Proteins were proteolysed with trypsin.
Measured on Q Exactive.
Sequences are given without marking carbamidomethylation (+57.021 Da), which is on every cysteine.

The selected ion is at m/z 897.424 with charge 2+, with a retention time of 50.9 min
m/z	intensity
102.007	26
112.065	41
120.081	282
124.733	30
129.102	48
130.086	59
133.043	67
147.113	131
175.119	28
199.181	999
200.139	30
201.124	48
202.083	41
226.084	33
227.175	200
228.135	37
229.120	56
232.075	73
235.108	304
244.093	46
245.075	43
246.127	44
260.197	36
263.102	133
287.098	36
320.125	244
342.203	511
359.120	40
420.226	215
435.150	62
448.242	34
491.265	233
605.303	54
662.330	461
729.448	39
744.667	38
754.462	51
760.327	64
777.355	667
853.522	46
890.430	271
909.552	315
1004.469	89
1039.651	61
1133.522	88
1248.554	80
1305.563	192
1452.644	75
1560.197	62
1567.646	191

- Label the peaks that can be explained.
  199.181: a2, 777.355: y7, 342.203: b3, 662.330: y6, 235.108: int. DF-CO, 120.081: Imm-F, 890.430: y8, 320.125: int. DFG, 491.265: y4, 420.226: y3, 227.175: b2, 1305.563: y12, 1567.646: y14, 263.102: int. DF, 147.113: y1, 1004.469: y9, 1133.522: y10, 1248.554: y11, 1452.644: y13, 232.075: int. AC, 133.043: Imm-C(cam), 760.327: y7-NH3, 435.150: int. DFGD, 130.086: y1-NH3, 229.120: int. ID, 605.303: y5, 201.124: int. ID-CO, 129.102: y1-H2O, 244.093: int. EN, 245.075: int. DE, 359.120: int. DEN, 228.135: int. NI, 287.098: int. DGN, 260.197: y2, 226.084: int. EN-H2O, 200.139: int. NI-CO

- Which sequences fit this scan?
  1. IIDFGDENIDGNACLK - very high, 99%